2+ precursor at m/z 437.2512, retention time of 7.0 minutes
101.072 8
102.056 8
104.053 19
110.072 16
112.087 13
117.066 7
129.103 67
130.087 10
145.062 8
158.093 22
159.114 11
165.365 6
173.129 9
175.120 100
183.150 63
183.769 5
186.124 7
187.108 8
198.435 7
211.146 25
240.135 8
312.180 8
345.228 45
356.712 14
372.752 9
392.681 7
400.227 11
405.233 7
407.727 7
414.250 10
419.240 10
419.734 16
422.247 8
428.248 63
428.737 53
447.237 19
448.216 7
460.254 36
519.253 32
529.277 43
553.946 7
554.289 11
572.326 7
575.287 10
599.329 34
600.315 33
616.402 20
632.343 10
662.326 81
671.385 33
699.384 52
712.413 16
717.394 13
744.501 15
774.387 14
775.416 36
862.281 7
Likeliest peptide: GSLRDAVR
Certainty: firm, 98%
Also possible: nothing close
Elemental formula: C35H64N14O12
Explained intensity: 49%
Bonds covered: 5 of 7
Organism: Acididesulfobacillus acetoxydans
Identified fragments:
175.120: y1
428.248: parent-H2O^2+
428.737: parent-NH3^2+
699.384: b7
345.228: y3
529.277: b5
460.254: y4
599.329: y5-NH3
671.385: a7
600.315: b6
158.093: y1-NH3
712.413: y6-NH3
356.712: y6-NH3^2+
112.087: Imm-R-NH3
400.227: y7-NH3^2+
414.250: b4
240.135: b3-H2O
145.062: b2
117.066: a2

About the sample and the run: Organism of origin: Acididesulfobacillus acetoxydans. Digestion enzyme: trypsin. Which instrument and fragmentation? Orbitrap Exploris 480 and HCD.